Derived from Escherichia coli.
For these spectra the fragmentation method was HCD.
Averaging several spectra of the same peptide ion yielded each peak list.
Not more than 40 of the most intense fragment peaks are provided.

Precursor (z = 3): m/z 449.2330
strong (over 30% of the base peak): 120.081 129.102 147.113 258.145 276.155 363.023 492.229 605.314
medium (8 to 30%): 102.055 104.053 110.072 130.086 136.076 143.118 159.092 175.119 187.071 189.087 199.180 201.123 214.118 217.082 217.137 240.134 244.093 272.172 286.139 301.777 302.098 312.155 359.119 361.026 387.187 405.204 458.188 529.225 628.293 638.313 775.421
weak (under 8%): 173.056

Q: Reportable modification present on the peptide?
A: Modifications to report: none.

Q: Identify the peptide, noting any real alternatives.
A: VNEDLGLLSEEK
Chance of being right: 99%

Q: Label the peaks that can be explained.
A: 492.229 -> y4, 605.314 -> y5, 276.155 -> y2, 258.145 -> y2-H2O, 147.113 -> y1, 129.102 -> y1-H2O, 102.055 -> immonium E, 359.119 -> int(NED), 244.093 -> int(NE), 387.187 -> y3-H2O, 217.082 -> int(SE), 130.086 -> y1-NH3, 458.188 -> b4, 628.293 -> b6, 214.118 -> b2, 286.139 -> int(DLG), 189.087 -> int(SE-CO), 201.123 -> int(LS), 775.421 -> y7

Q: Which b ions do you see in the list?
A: b2, b4 and b6.

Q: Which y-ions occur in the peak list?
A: y1, y2, y4, y5 and y7.

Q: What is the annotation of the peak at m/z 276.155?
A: m/z 276.155 is due to y2, that is, the last 2 residues (EK), charge 1+.

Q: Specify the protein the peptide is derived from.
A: Fumarate hydratase class II (fumC, P05042), residues 58 to 69.